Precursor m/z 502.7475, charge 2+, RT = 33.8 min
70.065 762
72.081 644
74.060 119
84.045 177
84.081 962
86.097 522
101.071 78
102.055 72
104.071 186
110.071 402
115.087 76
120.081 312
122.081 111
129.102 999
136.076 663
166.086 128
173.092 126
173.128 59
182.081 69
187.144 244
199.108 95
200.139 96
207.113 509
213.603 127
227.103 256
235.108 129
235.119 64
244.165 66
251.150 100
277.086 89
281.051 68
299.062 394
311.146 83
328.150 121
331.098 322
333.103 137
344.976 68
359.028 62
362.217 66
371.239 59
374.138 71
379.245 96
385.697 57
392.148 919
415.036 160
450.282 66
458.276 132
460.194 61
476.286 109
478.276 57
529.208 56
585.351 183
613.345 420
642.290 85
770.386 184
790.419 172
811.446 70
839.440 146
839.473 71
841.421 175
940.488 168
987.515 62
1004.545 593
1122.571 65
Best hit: YAKLHPEM[+15.9949] - very strong, 99%
Formula: C45H69N11O13S
Precursor mass error: +0.7 ppm
Matched intensity: 52%
Bonds covered: 6 of 7
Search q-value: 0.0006
Source protein: Nucleolar transcription factor 1 (UBTF, P17480)
Order not shown by the fragments: P6-E7
Fragment ions: Imm-K-NH3 (84.081) | y(3) (392.148) | Imm-P (70.065) | Imm-Y (136.076) | Imm-L/I (86.097) | a(2) (207.113) | b(5) (613.345) | Imm-H (110.071) | y(6) (770.386) | a(5) (585.351) | Imm-E-H2O (84.045) | y(7) (841.421) | b(7) (839.440) | b(4)-H2O (458.276) | b(2) (235.108) | y(3)-CH4SO (328.150) | b(4) (476.286) | internal KLH (379.245) | y(2)-H2O (277.086) | y(5) (642.290) | Imm-E (102.055) | y(3)-H2O (374.138) | a(7) (811.446) | internal AKLH (450.282) | y(6)++ (385.697) | y(4) (529.208)

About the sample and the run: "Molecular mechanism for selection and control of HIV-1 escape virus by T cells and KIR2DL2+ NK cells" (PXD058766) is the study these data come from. Organisms in this study: Homo sapiens and Human immunodeficiency virus 1. Conditions of this sample: strain: CD4.221-C*12:02; material: B lymphoblastoid cells; treatment: HIV-1 NL4-3 PolV472A infection; genotype: virus Pol V472A mutant; time: 3 days post infection; extract: HLA class I peptides (W6/32 immunoprecipitation); fraction: odd fraction pool. Digestion: none; peptides measured without protease treatment. The instrument used was Q Exactive HF.